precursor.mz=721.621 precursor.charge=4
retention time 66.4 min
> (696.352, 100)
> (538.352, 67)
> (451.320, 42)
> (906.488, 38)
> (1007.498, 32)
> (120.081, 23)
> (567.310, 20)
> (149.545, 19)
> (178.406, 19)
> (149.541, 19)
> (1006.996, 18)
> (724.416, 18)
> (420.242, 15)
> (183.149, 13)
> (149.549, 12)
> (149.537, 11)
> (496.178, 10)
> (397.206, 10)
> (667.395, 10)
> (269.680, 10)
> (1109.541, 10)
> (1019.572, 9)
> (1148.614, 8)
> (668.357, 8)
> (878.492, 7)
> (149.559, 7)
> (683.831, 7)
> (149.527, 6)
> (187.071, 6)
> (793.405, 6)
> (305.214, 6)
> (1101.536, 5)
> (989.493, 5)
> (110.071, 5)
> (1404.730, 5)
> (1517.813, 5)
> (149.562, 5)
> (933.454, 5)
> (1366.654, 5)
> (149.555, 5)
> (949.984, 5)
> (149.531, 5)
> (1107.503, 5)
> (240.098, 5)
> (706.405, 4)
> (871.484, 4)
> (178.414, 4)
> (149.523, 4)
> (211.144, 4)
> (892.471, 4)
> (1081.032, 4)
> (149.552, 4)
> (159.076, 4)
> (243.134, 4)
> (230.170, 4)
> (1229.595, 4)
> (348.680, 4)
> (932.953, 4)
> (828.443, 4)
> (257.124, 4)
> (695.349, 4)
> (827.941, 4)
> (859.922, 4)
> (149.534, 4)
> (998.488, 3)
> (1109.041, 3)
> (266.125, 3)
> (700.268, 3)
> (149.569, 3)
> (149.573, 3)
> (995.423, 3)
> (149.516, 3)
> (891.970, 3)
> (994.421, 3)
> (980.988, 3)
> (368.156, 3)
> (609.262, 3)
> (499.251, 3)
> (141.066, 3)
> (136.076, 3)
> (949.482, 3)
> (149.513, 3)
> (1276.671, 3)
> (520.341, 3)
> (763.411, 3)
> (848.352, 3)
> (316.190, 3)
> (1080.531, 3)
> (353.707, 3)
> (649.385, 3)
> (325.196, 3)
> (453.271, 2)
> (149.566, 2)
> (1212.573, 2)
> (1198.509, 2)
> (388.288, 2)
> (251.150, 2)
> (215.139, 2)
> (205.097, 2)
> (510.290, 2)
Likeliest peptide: (tmtpro)-DFEPILEQQIHQDDFGESK(tmtpro)
Confidence in the match: 99%
Modifications: a TMTpro tag on the N-terminus and a TMTpro tag on K19
Monoisotopic mass: 2882.4583 Da
Explained intensity: 74%
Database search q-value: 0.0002
Protein match: Elongator complex protein 1 (ELP1, O95163)
Position in protein: 139-157
Protein's organism: Homo sapiens
Observed mass: 2882.455 Da
Ion assignments: 451.320 is y_1, 538.352 is y_2, 269.680 is y_2^2+, 667.395 is y_3, 724.416 is y_4, 871.484 is y_5, 1101.536 is y_7, 1229.595 is y_8, 1366.654 is y_9, 683.831 is y_9^2+, 932.953 is y_13^2+, 989.493 is y_14^2+, 420.242 is b_1, 567.310 is b_2, 696.352 is b_3, 793.405 is b_4, 906.488 is b_5, 1019.572 is b_6, 1148.614 is b_7, 1276.671 is b_8, 1404.730 is b_9, 1517.813 is b_10, 827.941 is b_11^2+, 891.970 is b_12^2+, 949.482 is b_13^2+, 1006.996 is b_14^2+, 1080.531 is b_15^2+, 1109.041 is b_16^2+, 520.341 is y_2-H2O, 649.385 is y_3-H2O, 325.196 is y_3-H2O^2+, 706.405 is y_4-H2O, 353.707 is y_4-H2O^2+, 1212.573 is y_8-NH3, 859.922 is y_12-NH3^2+, 980.988 is y_14-NH3^2+, 998.488 is b_14-NH3^2+, 668.357 is a_3, 878.492 is a_5, 159.076 is int GE-CO, 183.149 is int PI-CO, 187.071 is int GE, 205.097 is int FG, 211.144 is int PI, 215.139 is int LE-CO, 243.134 is int LE, 251.150 is int IH, 257.124 is int QQ, 266.125 is int HQ, 453.271 is int EPIL, 496.178 is int HQDD, 499.251 is int LEQQ, 110.071 is immonium H, 120.081 is immonium F, 305.214 is cleaved tag, 828.443 is b_11^2+ iso1, 892.471 is b_12^2+ iso1, 933.454 is y_13^2+ iso1, 949.984 is b_13^2+ iso1, 1007.498 is b_14^2+ iso1, 1081.032 is b_15^2+ iso1

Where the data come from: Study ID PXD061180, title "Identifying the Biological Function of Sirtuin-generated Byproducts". Organism of origin: Homo sapiens. The sample: strain: HCT116; material: cell lysate; extract: soluble fraction after 48-58 °C heat gradient; multiplexed treatments: water control, O-acetyl-ADP-ribose, ADP-ribose, nicotinamide, NAD, AMP (1 mM each). Protein cleavage by trypsin. The spectra come from Orbitrap Fusion Lumos, and fragmentation was by HCD.